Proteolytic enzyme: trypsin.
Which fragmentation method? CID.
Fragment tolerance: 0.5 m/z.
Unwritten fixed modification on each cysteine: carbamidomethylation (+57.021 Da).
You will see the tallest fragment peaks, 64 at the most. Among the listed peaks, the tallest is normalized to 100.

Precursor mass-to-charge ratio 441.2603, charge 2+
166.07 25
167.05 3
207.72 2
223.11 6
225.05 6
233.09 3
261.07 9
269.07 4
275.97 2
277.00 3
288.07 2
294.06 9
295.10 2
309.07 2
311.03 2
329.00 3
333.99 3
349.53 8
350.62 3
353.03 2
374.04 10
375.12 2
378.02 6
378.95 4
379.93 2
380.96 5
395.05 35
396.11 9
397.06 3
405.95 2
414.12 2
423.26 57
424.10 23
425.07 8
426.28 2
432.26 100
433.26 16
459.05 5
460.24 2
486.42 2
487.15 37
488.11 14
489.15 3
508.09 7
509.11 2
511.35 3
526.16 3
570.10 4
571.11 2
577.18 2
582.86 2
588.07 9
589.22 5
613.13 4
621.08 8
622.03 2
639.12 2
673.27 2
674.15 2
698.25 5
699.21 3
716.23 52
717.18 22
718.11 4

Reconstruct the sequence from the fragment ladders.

Converting the precursor at m/z 441.2603 (2+) to neutral mass gives 880.506 Da.

y series, C-terminal end first, starting from the mass of water plus a proton (19.018):
y1 166.07: +147.05 = F
y2 294.06: +127.99 = K/Q
y3 395.05: +100.99 = T
y4 508.09: +113.04 = L/I
y5 621.08: +112.99 = L/I
Difference between MH+ and the last y ion: 260.43 = a gap that fits E + M, or F + L/I, or L/I + M(+15.99), or P + Y (order open)

b ions, from the N-terminus, starting at a proton (1.007):
b2 261.07: +260.06 = a gap that fits E + M, or F + L/I, or L/I + M(+15.99), or P + Y (order open)
b3 374.04: +112.97 = L/I
b4 487.15: +113.11 = L/I
b5 588.07: +100.92 = T
b6 716.23: +128.16 = K/Q
Step from the last b ion to MH+ less water: 147.27 = F

Sequence with mass gaps: <gap 260.06>LLT(K/Q)F. Each L may be isoleucine.

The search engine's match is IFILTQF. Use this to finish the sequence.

260.06: IF, 260.152 by calculation
Whole peptide: calculated 880.506 Da, measured 880.506.

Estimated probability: 0.95
Peak labels: y1 (166.07) | y2 (294.06) | y3 (395.05) | y4 (508.09) | y5 (621.08) | b2 (261.07) | b3 (374.04) | b4 (487.15) | b5 (588.07) | b6 (716.23) | y2-17 (277.00) | y3-17 (378.02) | b5-18 (570.10) | b6-18 (698.25) | a2 (233.09) | p-18^2+ (432.26) | b3 isotope (375.12) | y3 isotope (396.11) | b4 isotope (488.11) | y4 isotope (509.11) | y5 isotope (622.03) | b6 isotope (717.18)